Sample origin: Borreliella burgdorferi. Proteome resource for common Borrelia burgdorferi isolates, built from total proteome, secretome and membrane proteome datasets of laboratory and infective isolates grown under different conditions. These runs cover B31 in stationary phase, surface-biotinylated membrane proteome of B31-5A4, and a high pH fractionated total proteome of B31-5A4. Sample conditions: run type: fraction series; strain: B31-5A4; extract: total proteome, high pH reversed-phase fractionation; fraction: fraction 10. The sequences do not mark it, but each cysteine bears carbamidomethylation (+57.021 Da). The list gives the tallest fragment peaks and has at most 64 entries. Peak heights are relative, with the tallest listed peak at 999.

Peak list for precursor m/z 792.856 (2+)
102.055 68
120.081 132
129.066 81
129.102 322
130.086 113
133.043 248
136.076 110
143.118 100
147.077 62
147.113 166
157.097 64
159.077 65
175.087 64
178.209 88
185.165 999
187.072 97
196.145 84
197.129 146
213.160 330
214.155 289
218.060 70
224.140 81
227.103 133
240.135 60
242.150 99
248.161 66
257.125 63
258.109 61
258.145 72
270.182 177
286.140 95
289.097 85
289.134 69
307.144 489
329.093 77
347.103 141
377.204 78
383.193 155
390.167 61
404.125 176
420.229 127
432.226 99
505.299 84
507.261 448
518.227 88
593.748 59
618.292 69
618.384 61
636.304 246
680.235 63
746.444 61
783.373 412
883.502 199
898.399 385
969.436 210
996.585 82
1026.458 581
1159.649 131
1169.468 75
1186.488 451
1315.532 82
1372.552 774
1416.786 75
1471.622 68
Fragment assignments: 102.06 -> immonium E; 120.08 -> immonium F; 129.07 -> int GA; 129.10 -> y1-18; 130.09 -> y1-17; 133.04 -> immonium C(cam); 147.11 -> y1; 157.10 -> int VG; 159.08 -> int GE-28; 185.17 -> a2; 187.07 -> int GE; 213.16 -> b2; 218.06 -> int CG; 270.18 -> b3; 286.14 -> int VGE; 289.10 -> int CGA; 289.13 -> y2-18; 307.14 -> y2; 329.09 -> int GEC-18; 347.10 -> int GEC; 404.13 -> int GECG; 420.23 -> y3; 507.26 -> y4; 593.75 -> y10(2+); 618.29 -> y5-18; 636.30 -> y5; 783.37 -> y6; 898.40 -> y7; 969.44 -> y8; 1026.46 -> y9; 1169.47 -> y10-17; 1186.49 -> y10; 1315.53 -> y11; 1372.55 -> y12; 1471.62 -> y13
Interpretation: IVGECGADFESLCK [firm, 99%]
Intensity explained: 74%
Backbone bonds with an ion: 13 of 13
Neutral mass: 1583.697 Da
Residues whose order the peaks leave open: none